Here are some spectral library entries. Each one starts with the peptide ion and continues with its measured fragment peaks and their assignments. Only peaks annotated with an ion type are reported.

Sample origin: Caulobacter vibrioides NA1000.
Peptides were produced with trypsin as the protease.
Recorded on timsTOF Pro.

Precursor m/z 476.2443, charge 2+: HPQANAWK
-----
235.118, 8 b2
333.190, 10 y2
345.167, 45 b3-H2O
385.181, 10 internal-QANA
404.232, 6 y3
443.200, 6 internal-ANAW
482.237, 18 internal-PQANA
518.266, 9 y4
530.240, 13 b5-H2O
548.257, 31 b5
572.288, 12 y5-NH3
589.305, 37 y5
601.282, 39 b6-H2O
619.290, 54 b6
700.343, 9 y6-NH3
717.366, 26 y6
777.374, 24 a7
787.352, 12 b7-H2O
797.391, 17 y7-NH3
805.370, 13 b7
814.421, 100 y7
951.480, 86 p
-----
ID confidence: secure, 99%

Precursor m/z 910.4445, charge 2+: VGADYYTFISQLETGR
-----
244.092, 5 internal-GAD
333.185, 5 y3
343.160, 14 b4
462.229, 21 y4
478.225, 10 a5
506.221, 16 b5
575.316, 20 y5
669.288, 27 b6
703.374, 20 y6
752.325, 11 b7-H2O
770.332, 14 b7
790.403, 62 y7
899.392, 9 b8-H2O
903.483, 18 y8
917.399, 6 b8
1030.492, 6 b9
1050.551, 28 y9
1151.599, 44 y10
1314.670, 6 y11
1315.678, 7 y11 isotope
1819.886, 100 p
-----
ID confidence: secure, 99%